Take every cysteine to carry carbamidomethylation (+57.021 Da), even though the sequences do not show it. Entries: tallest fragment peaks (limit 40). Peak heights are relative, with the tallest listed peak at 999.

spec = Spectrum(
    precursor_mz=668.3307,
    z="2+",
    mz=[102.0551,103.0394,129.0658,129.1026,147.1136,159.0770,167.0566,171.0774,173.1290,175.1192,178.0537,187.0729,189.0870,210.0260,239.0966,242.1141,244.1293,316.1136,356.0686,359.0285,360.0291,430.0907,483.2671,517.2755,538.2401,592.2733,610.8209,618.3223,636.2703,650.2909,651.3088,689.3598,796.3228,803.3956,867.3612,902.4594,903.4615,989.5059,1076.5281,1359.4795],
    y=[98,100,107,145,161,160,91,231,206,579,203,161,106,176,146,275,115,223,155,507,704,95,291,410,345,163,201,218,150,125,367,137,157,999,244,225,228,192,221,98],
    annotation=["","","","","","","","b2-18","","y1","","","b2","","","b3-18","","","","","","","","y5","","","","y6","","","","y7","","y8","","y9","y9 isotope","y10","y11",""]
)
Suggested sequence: STASSVNATPSSAR - 99%
PTMs: none
Mass error: +3.2 ppm
Share of listed intensity explained: 40%
Backbone bonds with an ion: 9 of 13
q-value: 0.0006
Protein match: DNA replication licensing factor MCM3 (MCM3, P24279)
Location: 790-803
Species: Saccharomyces cerevisiae
Stretches of unproven order: S1-T2, P10-A13

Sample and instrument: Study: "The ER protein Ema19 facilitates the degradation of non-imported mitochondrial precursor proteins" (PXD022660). The study covers Chlamydomonas reinhardtii and Saccharomyces cerevisiae. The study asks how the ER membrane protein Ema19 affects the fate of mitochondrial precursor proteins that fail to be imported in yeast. Proteins were proteolysed with trypsin. Acquired on Q Exactive HF. Charge deconvolution was applied to those fragments whose charge was readable.